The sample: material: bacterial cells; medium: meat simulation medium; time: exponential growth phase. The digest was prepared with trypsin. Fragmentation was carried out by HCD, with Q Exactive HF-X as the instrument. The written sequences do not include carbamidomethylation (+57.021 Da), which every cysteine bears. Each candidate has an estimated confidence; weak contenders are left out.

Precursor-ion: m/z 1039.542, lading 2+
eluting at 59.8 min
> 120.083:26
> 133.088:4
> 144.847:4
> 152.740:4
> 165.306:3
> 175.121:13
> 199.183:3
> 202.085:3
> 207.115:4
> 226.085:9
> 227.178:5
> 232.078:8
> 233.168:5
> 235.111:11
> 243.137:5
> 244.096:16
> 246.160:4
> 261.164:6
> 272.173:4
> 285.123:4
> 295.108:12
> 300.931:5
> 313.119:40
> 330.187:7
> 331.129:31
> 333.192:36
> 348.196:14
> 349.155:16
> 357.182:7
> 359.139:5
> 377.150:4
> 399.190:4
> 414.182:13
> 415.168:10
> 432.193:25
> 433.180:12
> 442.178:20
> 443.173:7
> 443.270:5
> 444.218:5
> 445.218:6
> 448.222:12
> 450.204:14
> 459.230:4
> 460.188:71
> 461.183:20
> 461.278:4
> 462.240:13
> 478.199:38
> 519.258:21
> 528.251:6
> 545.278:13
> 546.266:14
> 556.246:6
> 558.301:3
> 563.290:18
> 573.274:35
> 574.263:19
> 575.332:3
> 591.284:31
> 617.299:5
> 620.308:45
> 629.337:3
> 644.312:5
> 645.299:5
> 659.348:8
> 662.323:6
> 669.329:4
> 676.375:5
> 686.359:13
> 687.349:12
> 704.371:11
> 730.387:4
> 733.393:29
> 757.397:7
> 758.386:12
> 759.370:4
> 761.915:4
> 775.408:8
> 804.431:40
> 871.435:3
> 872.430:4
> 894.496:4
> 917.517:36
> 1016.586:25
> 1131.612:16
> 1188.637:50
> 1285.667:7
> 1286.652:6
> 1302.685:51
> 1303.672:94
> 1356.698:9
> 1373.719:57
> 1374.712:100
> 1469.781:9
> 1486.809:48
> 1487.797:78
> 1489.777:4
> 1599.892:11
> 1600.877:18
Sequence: ENSFILANGDVLALTADSAR picked at isotope +1
Reliability: 0.55
Other contenders: ENSFILAN[Deamidated]GDVLALTADSAR 0.35
Source protein: Ribonuclease J (rnj, A0A2R8A0Y3) | Precursor neutral mass: 2077.069 Da (M+1 peak)
Peak labels (first sequence):
120.083 → immonium F
175.121 → y(1)
199.183 → internal IL-28
202.085 → internal NS
207.115 → internal SF-28
226.085 → b(2)-18
227.178 → internal IL
233.168 → internal FI-28
235.111 → internal SF
244.096 → b(2)
246.160 → y(2)
261.164 → internal FI
313.119 → b(3)-18
330.187 → internal SFI-18
331.129 → b(3)
333.192 → y(3)
348.196 → internal SFI
349.155 → internal NSF
448.222 → y(4)
450.204 → a(4)
460.188 → b(4)-18
461.278 → internal SFIL
462.240 → internal NSFI
478.199 → b(4)
519.258 → y(5)
563.290 → a(5)
573.274 → b(5)-18
574.263 → b(5)-17
591.284 → b(5)
620.308 → y(6)
676.375 → a(6)
686.359 → b(6)-18
687.349 → b(6)-17
704.371 → b(6)
733.393 → y(7)
757.397 → b(7)-18
758.386 → b(7)-17
775.408 → b(7)
804.431 → y(8)
871.435 → b(8)-18
872.430 → b(8)-17
917.517 → y(9)
1016.586 → y(10)
1131.612 → y(11)
1188.637 → y(12)
1302.685 → y(13)
1356.698 → y(14)-17
1373.719 → y(14)
1374.712 → y(14) isotope
1469.781 → y(15)-17
1486.809 → y(15)
1599.892 → y(16)